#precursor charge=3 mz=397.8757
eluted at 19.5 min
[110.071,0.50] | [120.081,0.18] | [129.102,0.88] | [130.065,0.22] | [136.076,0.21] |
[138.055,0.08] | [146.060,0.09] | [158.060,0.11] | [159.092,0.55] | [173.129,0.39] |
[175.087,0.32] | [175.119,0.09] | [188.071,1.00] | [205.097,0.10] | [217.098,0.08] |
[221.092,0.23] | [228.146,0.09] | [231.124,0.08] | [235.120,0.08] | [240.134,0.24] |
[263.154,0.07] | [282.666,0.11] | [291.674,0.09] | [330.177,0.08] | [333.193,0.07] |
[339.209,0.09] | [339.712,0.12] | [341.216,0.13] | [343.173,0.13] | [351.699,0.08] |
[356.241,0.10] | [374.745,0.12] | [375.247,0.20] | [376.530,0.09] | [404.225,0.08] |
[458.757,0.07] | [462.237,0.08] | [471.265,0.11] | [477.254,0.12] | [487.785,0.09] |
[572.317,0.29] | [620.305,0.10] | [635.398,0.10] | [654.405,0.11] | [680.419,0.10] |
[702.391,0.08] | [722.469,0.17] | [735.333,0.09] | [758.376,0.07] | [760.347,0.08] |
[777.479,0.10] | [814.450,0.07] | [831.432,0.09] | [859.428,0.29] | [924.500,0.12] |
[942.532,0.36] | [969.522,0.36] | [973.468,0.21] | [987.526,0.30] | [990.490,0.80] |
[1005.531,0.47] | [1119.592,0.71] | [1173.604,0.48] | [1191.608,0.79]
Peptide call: RAKTDSAEKW (prob. 0.99)
Mods: none
Chemical formula: C51H82N16O17
Theoretical neutral mass: 1190.6044 Da
Bond coverage: 8 of 9
Organism: Homo sapiens
Measured neutral mass: 1190.605 Da
Residues whose order the peaks leave open: R1-A2
Interpreted peaks:
- W immonium, 159.092
- y_1, 205.097
- b_2, 228.146
- b_6(2+), 330.177
- y_2, 333.193
- b_3, 356.241
- y_3, 462.237
- b_5, 572.317
- y_5, 620.305
- y_6, 735.333
- a_8, 831.432
- b_8, 859.428
- b_9-H2O, 969.522
- b_9, 987.526
- prec, 1191.608

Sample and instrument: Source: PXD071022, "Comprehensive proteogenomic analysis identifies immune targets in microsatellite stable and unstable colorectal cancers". The sample is from Homo sapiens. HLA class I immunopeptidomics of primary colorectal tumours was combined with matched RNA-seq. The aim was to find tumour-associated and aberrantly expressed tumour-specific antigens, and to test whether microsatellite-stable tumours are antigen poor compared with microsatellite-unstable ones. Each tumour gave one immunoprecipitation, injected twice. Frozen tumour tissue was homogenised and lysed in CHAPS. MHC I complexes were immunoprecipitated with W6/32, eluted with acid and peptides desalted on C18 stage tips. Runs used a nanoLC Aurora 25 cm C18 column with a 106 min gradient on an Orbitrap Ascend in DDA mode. Conditions of this sample: material: primary tumor tissue (colon); clinical group: colorectal adenocarcinoma; extract: HLA class I peptides (W6/32 immunoprecipitation). These are peptides measured without any protease digest. Data acquired on Orbitrap Ascend.